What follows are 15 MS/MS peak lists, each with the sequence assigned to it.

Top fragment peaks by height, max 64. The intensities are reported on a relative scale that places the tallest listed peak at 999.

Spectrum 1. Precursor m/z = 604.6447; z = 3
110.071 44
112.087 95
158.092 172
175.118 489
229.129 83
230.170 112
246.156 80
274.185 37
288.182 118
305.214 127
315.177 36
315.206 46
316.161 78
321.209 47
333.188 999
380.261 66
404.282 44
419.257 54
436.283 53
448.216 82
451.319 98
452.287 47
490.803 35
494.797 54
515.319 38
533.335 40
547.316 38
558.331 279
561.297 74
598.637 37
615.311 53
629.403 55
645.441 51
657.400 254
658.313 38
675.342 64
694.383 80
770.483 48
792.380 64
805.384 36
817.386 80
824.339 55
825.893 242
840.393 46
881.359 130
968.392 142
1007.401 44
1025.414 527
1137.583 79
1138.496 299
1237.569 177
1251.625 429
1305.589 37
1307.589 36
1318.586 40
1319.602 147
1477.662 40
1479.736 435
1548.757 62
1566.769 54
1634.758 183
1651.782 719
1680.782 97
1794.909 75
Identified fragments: 175.118 -> y1 +R, 246.156 -> y2 +A, 333.188 -> y3 +S, 448.216 -> y4 +D, 561.297 -> y5 +L, 675.342 -> y6 +N, 824.339 -> y7 +C[+45.9877], 881.359 -> y8 +G, 968.392 -> y9 +S, 1025.414 -> y10 +G, 1138.496 -> y11 +I, 1237.569 -> y12 +V, 419.257 -> b1 +[+304.2071]-N, 288.182 -> b2 2+ +R, 494.797 -> b7 2+, 1137.583 -> b8 +C[+45.9877], 1251.625 -> b9 +N, 1479.736 -> b11 +LD, 1566.769 -> b12 +S, 158.092 -> y1-NH3, 229.129 -> y2-NH3, 315.177 -> y3-H2O, 316.161 -> y3-NH3, 658.313 -> y6-NH3, 1007.401 -> y10-H2O, 558.331 -> b2-NH3, 657.400 -> b3-NH3, 770.483 -> b4-NH3, 1548.757 -> b12-H2O, 598.637 -> precursor-H2O 3+, 112.087 -> imm R-NH3, 305.214 -> whole tag
Match: [+304.2071]-NRVIGSGC[+45.9877]NLDSAR (prob. 90%)
Neutral mass: 1810.912 Da

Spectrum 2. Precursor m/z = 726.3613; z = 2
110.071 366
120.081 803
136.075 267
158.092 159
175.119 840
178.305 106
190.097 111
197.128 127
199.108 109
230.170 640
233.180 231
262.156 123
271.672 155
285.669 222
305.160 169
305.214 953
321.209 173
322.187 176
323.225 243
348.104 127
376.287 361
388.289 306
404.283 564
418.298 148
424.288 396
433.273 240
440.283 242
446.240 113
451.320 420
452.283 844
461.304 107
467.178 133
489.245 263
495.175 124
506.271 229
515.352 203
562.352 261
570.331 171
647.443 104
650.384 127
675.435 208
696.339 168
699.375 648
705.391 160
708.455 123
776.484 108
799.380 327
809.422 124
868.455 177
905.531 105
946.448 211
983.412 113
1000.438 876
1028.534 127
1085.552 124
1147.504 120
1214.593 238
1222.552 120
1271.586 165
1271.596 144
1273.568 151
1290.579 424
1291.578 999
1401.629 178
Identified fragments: 175.119 -> y1 +R, 322.187 -> y2 +F, 506.271 -> y4 +PS, 1000.438 -> y8, 452.283 -> b1 +[+304.2071]-F, 650.384 -> b3 +PT, 799.380 -> b4 +C[+45.9877], 946.448 -> b5 +F, 158.092 -> y1-NH3, 305.160 -> y2-NH3, 489.245 -> y4-NH3, 983.412 -> y8-NH3, 424.288 -> a1, 348.104 -> int PTC[+45.9877], 495.175 -> int PTC[+45.9877]F, 120.081 -> imm F, 305.214 -> whole tag
Match: [+304.2071]-FPTC[+45.9877]FPSFR (prob. 90%)
Neutral mass: 1450.708 Da

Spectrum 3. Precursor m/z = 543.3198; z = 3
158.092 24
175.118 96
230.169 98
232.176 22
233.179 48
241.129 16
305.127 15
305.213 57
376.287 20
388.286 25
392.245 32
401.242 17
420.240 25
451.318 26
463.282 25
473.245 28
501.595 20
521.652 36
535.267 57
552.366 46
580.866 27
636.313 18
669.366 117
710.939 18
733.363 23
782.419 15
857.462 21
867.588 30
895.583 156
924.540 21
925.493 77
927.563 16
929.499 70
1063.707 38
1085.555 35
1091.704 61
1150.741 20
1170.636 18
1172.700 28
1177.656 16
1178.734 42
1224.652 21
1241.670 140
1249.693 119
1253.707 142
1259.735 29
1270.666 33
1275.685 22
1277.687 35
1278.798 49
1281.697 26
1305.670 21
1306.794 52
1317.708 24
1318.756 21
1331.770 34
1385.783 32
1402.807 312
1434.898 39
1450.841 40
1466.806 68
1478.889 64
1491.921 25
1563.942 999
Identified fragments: 175.118 -> y1 +R, 636.313 -> y5, 733.363 -> y6 +P, 392.245 -> b1 +(+304.21)-S, 463.282 -> b2 +A, 895.583 -> b3 +K(+304.21), 1091.704 -> b5 +PV, 1178.734 -> b6 +S, 1306.794 -> b7 +Q, 158.092 -> y1-NH3, 305.127 -> y2-NH3, 473.245 -> y4-CH4SO, 669.366 -> y6-CH4SO, 1172.700 -> y8-CH4SO, 580.866 -> b6-H2O 2+, 867.588 -> a3, 1063.707 -> a5, 1150.741 -> a6, 1278.798 -> a7, 305.213 -> whole tag
Match: (+304.21)-SAK(+304.21)PVSQM(+15.99)R (prob. 99%)
Explained intensity: 24% | Neutral mass: 1626.938 Da

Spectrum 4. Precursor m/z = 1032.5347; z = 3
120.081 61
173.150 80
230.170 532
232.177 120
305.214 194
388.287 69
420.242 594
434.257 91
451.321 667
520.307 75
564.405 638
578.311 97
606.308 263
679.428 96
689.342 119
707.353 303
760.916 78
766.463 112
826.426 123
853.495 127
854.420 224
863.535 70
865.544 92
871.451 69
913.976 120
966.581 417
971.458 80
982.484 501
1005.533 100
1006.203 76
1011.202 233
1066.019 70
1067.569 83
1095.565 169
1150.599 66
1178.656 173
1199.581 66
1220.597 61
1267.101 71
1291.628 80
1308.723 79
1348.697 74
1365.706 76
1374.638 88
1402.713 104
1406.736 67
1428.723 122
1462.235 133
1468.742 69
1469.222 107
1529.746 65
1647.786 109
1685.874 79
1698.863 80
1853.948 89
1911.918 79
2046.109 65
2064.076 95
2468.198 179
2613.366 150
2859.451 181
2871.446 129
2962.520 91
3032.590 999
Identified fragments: 451.321 -> y1 +K(+304.21), 564.405 -> y2 +I, 679.428 -> y3 +D, 766.463 -> y4 +S, 853.495 -> y5 +S, 966.581 -> y6 +L, 1178.656 -> y8 +PD, 760.916 -> y11 2+ +GRE, 420.242 -> b1 +(+304.21)-D, 606.308 -> b3 +GE, 707.353 -> b4 +T, 854.420 -> b5 +F, 982.484 -> b6 +Q, 1095.565 -> b7 +L, 689.342 -> b4-H2O, 1853.948 -> b14-CH4SO, 2468.198 -> b20-CH4SO, 578.311 -> a3, 826.426 -> a5, 1067.569 -> a7, 1011.202 -> precursor-CH4SO 3+, 120.081 -> imm F, 305.214 -> whole tag
Match: (+304.21)-DGETFQLM(+15.99)GLYGREPDLSSDIK(+304.21) (prob. 99%)
Explained intensity: 52% | Neutral mass: 3094.582 Da

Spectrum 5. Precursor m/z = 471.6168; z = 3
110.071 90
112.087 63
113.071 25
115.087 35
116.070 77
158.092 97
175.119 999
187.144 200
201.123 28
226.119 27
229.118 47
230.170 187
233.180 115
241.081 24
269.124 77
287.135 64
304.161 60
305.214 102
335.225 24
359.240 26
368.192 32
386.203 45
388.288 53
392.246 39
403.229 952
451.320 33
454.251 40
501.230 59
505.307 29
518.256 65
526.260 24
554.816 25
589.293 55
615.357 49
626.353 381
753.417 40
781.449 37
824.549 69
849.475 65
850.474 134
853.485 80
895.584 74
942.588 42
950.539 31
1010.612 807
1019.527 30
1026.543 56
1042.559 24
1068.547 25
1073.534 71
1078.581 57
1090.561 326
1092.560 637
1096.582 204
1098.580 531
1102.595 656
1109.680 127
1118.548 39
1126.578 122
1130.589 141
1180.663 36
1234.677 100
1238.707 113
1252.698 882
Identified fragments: 175.119 -> y1 +R, 304.161 -> y2 +E, 403.229 -> y3 +V, 518.256 -> y4 +D, 589.293 -> y5 +A, 392.246 -> b1 +(+304.21)-S, 824.549 -> b2 +K(+304.21), 895.584 -> b3 +A, 1010.612 -> b4 +D, 1109.680 -> b5 +V, 158.092 -> y1-NH3, 287.135 -> y2-NH3, 386.203 -> y3-NH3, 501.230 -> y4-NH3, 112.087 -> imm R-NH3, 305.214 -> whole tag
Match: (+304.21)-SK(+304.21)ADVER (prob. 99%)
Explained intensity: 37% | Neutral mass: 1411.829 Da

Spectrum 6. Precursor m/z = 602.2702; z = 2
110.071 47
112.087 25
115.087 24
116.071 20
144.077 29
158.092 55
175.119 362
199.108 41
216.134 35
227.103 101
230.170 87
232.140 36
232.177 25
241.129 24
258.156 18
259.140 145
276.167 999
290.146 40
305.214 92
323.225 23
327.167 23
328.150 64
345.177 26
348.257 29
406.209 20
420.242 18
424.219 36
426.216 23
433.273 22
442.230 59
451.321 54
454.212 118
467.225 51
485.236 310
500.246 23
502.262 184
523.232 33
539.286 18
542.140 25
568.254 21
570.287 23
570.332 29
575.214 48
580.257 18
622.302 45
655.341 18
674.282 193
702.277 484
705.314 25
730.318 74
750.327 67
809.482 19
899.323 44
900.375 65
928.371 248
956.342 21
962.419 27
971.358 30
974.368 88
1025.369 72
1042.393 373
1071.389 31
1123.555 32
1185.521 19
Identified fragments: 175.119 -> y1 +R, 276.167 -> y2 +T, 502.262 -> y4 +PE, 750.327 -> y6 +C[+45.9877]V, 454.212 -> b1 +[+304.2071]-C[+45.9877], 702.277 -> b3 +C[+45.9877]V, 928.371 -> b5 +PE, 158.092 -> y1-NH3, 258.156 -> y2-H2O, 259.140 -> y2-NH3, 485.236 -> y4-NH3, 426.216 -> a1, 575.214 -> a2, 674.282 -> a3, 900.375 -> a5, 199.108 -> int PE-CO, 227.103 -> int PE, 328.150 -> int PET, 112.087 -> imm R-NH3, 305.214 -> whole tag
Match: [+304.2071]-C[+45.9877]C[+45.9877]VPETR (prob. 90%)
Neutral mass: 1202.526 Da

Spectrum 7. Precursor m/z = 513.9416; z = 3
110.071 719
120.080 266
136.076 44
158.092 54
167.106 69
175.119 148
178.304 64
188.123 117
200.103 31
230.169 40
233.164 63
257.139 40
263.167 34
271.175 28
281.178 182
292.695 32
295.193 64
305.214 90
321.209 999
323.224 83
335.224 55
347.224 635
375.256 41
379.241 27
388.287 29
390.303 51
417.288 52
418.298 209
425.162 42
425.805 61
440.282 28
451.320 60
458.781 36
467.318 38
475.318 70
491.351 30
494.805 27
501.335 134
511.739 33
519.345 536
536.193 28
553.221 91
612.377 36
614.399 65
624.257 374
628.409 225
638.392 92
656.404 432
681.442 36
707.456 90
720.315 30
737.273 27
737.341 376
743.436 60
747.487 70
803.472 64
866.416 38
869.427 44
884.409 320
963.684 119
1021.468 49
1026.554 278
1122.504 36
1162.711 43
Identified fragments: 175.119 -> y1 +R, 425.162 -> y3 +C[+45.9877]T, 553.221 -> y4 +Q, 624.257 -> y5 +A, 737.341 -> y6 +L, 884.409 -> y7 +F, 1021.468 -> y8 +H, 418.298 -> b1 +[+304.2071]-L, 519.345 -> b2 +T, 656.404 -> b3 +H, 803.472 -> b4 +F, 458.781 -> b5 2+ +L, 158.092 -> y1-NH3, 536.193 -> y4-NH3, 720.315 -> y6-NH3, 501.335 -> b2-H2O, 638.392 -> b3-H2O, 390.303 -> a1, 491.351 -> a2, 628.409 -> a3, 200.103 -> int AQ, 110.071 -> imm H, 120.080 -> imm F, 305.214 -> whole tag
Match: [+304.2071]-LTHFLAQC[+45.9877]TR (prob. 90%)
Neutral mass: 1538.803 Da

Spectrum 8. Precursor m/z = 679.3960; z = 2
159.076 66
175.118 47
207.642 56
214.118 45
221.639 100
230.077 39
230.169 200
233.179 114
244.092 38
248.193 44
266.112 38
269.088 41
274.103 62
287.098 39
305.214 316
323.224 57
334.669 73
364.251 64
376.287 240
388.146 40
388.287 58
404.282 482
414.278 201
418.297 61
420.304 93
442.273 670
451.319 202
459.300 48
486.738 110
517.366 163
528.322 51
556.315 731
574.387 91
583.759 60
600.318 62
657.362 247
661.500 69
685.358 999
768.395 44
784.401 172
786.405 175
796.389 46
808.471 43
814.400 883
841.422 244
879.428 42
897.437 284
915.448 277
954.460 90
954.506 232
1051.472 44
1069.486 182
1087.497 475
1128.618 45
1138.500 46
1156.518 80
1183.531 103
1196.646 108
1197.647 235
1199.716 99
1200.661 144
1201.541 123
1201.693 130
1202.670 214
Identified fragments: 451.319 -> y1 +K[+304.2071], 600.318 -> y2 +C[+45.9877], 784.401 -> y4 +PS, 841.422 -> y5 +G, 954.506 -> y6 +L, 404.282 -> b1 +[+304.2071]-V, 517.366 -> b2 +L, 574.387 -> b3 +G, 376.287 -> a1, 305.214 -> whole tag
Match: [+304.2071]-VLGPSC[+45.9877]K[+304.2071] (prob. 90%)
Neutral mass: 1356.777 Da

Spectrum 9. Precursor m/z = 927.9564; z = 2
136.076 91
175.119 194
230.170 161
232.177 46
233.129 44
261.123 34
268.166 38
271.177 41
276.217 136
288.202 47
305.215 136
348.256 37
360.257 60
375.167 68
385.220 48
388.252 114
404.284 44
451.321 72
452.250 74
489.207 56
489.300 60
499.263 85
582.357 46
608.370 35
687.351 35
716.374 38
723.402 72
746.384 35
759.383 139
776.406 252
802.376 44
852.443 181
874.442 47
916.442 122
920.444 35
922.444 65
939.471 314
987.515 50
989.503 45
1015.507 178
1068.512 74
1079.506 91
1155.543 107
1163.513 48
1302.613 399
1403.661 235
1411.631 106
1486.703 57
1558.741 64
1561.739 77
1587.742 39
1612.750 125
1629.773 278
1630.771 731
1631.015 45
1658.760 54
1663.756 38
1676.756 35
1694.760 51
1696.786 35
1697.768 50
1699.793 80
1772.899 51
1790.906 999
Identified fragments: 175.119 -> y1 +R, 288.202 -> y2 +L, 776.406 -> y6, 939.471 -> y7 +Y, 1068.512 -> y8 +E, 1155.543 -> y9 +S, 1302.613 -> y10 +F, 1403.661 -> y11 +T, 452.250 -> b1 +(+304.21)-M(+15.99), 916.442 -> b5, 1079.506 -> b6 +Y, 271.177 -> y2-NH3, 385.220 -> y3-NH3, 499.263 -> y4-NH3, 759.383 -> y6-NH3, 922.444 -> y7-NH3, 489.300 -> b2-CH4SO, 723.402 -> b4-CH4SO, 852.443 -> b5-CH4SO, 1015.507 -> b6-CH4SO, 1663.756 -> b11-NH3, 375.167 -> int PYN, 489.207 -> int PYNN, 136.076 -> imm Y, 305.215 -> whole tag
Match: (+304.21)-M(+15.99)TFSEYPYNNLR (prob. 99%)
Explained intensity: 43% | Neutral mass: 1853.898 Da

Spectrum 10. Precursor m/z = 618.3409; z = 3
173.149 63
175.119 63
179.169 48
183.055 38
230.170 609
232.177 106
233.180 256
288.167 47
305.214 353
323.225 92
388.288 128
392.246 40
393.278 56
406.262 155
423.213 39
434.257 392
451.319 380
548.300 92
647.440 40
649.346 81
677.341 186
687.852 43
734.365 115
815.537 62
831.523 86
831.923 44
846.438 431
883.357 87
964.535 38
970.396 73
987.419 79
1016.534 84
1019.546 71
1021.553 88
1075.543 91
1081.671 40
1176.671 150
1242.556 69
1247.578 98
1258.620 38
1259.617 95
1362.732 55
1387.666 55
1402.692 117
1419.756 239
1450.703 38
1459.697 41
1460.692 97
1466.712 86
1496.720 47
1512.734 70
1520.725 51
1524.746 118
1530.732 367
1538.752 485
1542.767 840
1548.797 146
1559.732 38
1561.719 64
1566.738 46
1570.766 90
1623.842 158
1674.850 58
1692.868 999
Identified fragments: 451.319 -> y1 +K[+304.2071], 1176.671 -> y5, 1362.732 -> y7 +GE, 1419.756 -> y8 +G, 434.257 -> b1 +[+304.2071]-E, 548.300 -> b3 +GG, 677.341 -> b4 +E, 734.365 -> b5 +G, 883.357 -> b6 +C[+45.9877], 970.396 -> b7 +S, 1402.692 -> b8 +K[+304.2071], 406.262 -> a1, 649.346 -> a4, 305.214 -> whole tag
Match: [+304.2071]-EGGEGC[+45.9877]SK[+304.2071]K[+304.2071] (prob. 90%)
Neutral mass: 1852.001 Da

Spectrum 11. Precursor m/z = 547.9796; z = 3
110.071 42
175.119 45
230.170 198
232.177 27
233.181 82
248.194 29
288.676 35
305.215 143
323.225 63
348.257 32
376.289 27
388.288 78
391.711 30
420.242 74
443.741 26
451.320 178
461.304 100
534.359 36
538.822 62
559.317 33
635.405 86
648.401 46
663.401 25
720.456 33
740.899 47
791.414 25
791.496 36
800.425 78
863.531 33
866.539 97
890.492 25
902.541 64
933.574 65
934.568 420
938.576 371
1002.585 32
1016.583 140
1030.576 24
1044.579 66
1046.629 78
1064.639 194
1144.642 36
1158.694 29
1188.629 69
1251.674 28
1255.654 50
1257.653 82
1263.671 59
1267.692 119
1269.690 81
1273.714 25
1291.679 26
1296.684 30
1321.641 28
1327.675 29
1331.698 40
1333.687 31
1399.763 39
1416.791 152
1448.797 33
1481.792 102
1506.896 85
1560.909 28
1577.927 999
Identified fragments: 451.320 -> y1 +K(+304.21), 420.242 -> b1 +(+304.21)-D, 288.676 -> b2 2+ +R, 1044.579 -> b7, 534.359 -> y2-CH4SO, 648.401 -> y3-CH4SO, 1002.585 -> y7-CH4SO, 1158.694 -> y8-CH4SO, 559.317 -> b2-NH3, 800.425 -> b5-NH3, 1016.583 -> a7, 305.215 -> whole tag
Match: (+304.21)-DRPSGINM(+15.99)K(+304.21) (prob. 90%)
Explained intensity: 16% | Neutral mass: 1640.917 Da

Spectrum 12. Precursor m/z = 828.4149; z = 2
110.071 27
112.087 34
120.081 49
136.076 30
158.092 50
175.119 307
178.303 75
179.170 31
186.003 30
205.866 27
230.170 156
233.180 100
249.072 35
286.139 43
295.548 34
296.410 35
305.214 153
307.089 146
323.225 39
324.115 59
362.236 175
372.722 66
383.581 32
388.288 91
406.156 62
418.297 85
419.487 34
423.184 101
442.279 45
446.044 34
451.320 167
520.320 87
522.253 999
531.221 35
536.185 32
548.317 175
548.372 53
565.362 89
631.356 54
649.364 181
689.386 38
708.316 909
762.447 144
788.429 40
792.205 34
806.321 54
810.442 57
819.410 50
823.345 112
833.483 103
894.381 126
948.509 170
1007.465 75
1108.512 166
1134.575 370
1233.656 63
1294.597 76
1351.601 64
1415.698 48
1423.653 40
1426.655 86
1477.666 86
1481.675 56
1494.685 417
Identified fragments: 175.119 -> y1 +R, 324.115 -> y2 +C[+45.9877], 423.184 -> y3 +V, 522.253 -> y4 +V, 708.316 -> y6 +AD, 823.345 -> y7 +D, 894.381 -> y8 +A, 1007.465 -> y9 +L, 1108.512 -> y10 +T, 1294.597 -> y11 +W, 362.236 -> b1 +[+304.2071]-G, 548.317 -> b2 +W, 649.364 -> b3 +T, 762.447 -> b4 +L, 833.483 -> b5 +A, 948.509 -> b6 +D, 1134.575 -> b8 +AD, 158.092 -> y1-NH3, 307.089 -> y2-NH3, 406.156 -> y3-NH3, 806.321 -> y7-NH3, 631.356 -> b3-H2O, 520.320 -> a2, 819.410 -> precursor-H2O 2+, 249.072 -> int VC[+45.9877], 286.139 -> int ADV, 112.087 -> imm R-NH3, 305.214 -> whole tag
Match: [+304.2071]-GWTLADADVVC[+45.9877]R (prob. 90%)
Neutral mass: 1654.815 Da

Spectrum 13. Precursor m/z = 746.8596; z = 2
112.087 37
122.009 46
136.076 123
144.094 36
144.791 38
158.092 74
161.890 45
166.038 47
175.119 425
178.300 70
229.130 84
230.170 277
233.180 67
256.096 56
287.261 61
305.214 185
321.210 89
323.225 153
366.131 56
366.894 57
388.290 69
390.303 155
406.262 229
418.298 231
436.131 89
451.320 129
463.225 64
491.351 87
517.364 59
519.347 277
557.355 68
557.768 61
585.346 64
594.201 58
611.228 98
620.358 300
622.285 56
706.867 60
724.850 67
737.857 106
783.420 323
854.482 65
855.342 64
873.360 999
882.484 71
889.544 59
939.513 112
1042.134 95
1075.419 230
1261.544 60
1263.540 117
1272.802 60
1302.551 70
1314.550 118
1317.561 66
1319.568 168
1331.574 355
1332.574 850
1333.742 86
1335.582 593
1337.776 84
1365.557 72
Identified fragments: 175.119 -> y1 +R, 611.228 -> y5, 873.360 -> y7 +YV, 1075.419 -> y9 +SD, 418.298 -> b1 +[+304.2071]-I, 620.358 -> b3 +SD, 783.420 -> b4 +Y, 882.484 -> b5 +V, 939.513 -> b6 +G, 158.092 -> y1-NH3, 436.131 -> y3-NH3, 594.201 -> y5-NH3, 855.342 -> y7-H2O, 390.303 -> a1, 737.857 -> precursor-H2O 2+, 366.131 -> int SDY, 112.087 -> imm R-NH3, 136.076 -> imm Y, 305.214 -> whole tag
Match: [+304.2071]-ISDYVGTC[+45.9877]ER (prob. 90%)
Neutral mass: 1491.705 Da

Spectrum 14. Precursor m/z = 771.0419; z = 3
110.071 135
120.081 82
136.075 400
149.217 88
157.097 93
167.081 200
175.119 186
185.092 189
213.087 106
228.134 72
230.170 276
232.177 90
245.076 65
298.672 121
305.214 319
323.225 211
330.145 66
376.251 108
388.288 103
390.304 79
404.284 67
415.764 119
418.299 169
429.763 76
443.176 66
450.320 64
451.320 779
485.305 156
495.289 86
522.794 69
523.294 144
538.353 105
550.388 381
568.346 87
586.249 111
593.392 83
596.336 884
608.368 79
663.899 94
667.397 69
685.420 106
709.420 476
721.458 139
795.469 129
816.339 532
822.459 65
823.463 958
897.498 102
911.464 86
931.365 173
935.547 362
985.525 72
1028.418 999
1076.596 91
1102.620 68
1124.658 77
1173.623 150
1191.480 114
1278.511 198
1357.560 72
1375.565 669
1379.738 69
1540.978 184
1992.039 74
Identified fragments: 175.119 -> y1 +R, 586.249 -> y4 +C[+45.9877]VY, 816.339 -> y6 +TE, 931.365 -> y7 +D, 1028.418 -> y8 +P, 1191.480 -> y9 +Y, 1278.511 -> y10 +S, 1375.565 -> y11 +P, 596.336 -> b2 +[+304.2071]-YQ, 709.420 -> b3 +L, 823.463 -> b4 +N, 1357.560 -> y11-H2O, 1102.620 -> b7-H2O, 568.346 -> a2, 795.469 -> a4, 157.097 -> int PS-CO, 167.081 -> int PS-H2O, 185.092 -> int PS, 213.087 -> int PD, 228.134 -> int LN, 443.176 -> int PDTE, 136.075 -> imm Y, 305.214 -> whole tag
Match: [+304.2071]-YQLNLPSYPDTEC[+45.9877]VYR (prob. 90%)
Neutral mass: 2310.104 Da

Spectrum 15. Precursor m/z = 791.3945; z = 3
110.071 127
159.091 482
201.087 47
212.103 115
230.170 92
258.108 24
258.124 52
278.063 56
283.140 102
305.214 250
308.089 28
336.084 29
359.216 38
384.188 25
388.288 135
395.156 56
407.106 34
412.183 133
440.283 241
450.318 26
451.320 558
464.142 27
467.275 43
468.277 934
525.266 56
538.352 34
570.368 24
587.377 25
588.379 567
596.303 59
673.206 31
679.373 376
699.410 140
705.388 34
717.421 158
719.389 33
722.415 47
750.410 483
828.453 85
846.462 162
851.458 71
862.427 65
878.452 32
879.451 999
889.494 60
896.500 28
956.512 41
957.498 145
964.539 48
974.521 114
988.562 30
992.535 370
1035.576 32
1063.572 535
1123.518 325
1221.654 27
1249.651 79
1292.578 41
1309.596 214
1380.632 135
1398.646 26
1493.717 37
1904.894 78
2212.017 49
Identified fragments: 451.320 -> y1 +K[+304.2071], 588.379 -> y2 +H, 717.421 -> y3 +E, 359.216 -> y3 2+, 846.462 -> y4 +E, 974.521 -> y5 +Q, 1123.518 -> y6 +C[+45.9877], 1309.596 -> y7 +W, 1380.632 -> y8 +A, 1493.717 -> y9 +L, 1904.894 -> y13, 468.277 -> b1 +[+304.2071]-Y, 679.373 -> b3 +PN, 750.410 -> b4 +A, 879.451 -> b5 +E, 992.535 -> b6 +L, 1063.572 -> b7 +A, 1249.651 -> b8 +W, 1398.646 -> b9 +C[+45.9877], 570.368 -> y2-H2O, 699.410 -> y3-H2O, 828.453 -> y4-H2O, 956.512 -> y5-H2O, 957.498 -> y5-NH3, 1292.578 -> y7-NH3, 862.427 -> b5-NH3, 440.283 -> a1, 722.415 -> a4, 851.458 -> a5, 964.539 -> a6, 1035.576 -> a7, 1221.654 -> a8, 201.087 -> int AE, 212.103 -> int PN, 258.108 -> int QE, 258.124 -> int AW, 278.063 -> int C[+45.9877]Q, 283.140 -> int PNA, 308.089 -> int WC[+45.9877]-CO, 336.084 -> int WC[+45.9877], 407.106 -> int C[+45.9877]QE, 412.183 -> int PNAE, 464.142 -> int WC[+45.9877]Q, 525.266 -> int PNAEL, 596.303 -> int PNAELA, 110.071 -> imm H, 159.091 -> imm W, 305.214 -> whole tag
Match: [+304.2071]-YPNAELAWC[+45.9877]QEEHK[+304.2071] (prob. 90%)
Neutral mass: 2371.162 Da

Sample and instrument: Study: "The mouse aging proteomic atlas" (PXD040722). Taxon: Mus musculus. The peptides result from digestion with trypsin. Instrument: Orbitrap Fusion Lumos.